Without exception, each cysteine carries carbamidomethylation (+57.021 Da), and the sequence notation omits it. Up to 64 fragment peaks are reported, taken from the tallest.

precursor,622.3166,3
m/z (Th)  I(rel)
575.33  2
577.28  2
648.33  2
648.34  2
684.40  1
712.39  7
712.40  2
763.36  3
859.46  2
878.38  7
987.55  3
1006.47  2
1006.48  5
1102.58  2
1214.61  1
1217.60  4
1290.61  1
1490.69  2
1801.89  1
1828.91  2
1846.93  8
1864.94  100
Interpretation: RFIGTHFKDDGSEISR
Reliability: 90%
Alternatives: none
Calculated monoisotopic mass: 1863.9228 Da
Mass error: +2.8 ppm
Explained intensity: 89%
Bond coverage: 7 of 15
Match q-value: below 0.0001
Protein's organism: Chryseobacterium nematophagum
Peak identities:
* 575.33 = b5
* 577.28 = y10++
* 648.33 = y6
* 684.40 = a6
* 712.39 = b6
* 763.36 = y7
* 859.46 = b7
* 878.38 = y8
* 987.55 = b8
* 1006.48 = y9
* 1102.58 = b9
* 1217.60 = b10
* 1290.61 = y11
* 1490.69 = b13
* 1864.94 = parent

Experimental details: The sample was obtained from Chryseobacterium nematophagum. The sample: material: culture supernatant (secreted proteins); time: overnight culture; extract: TCA precipitation. Cleavage enzyme: trypsin. Mass spectrometer used: timsTOF HT.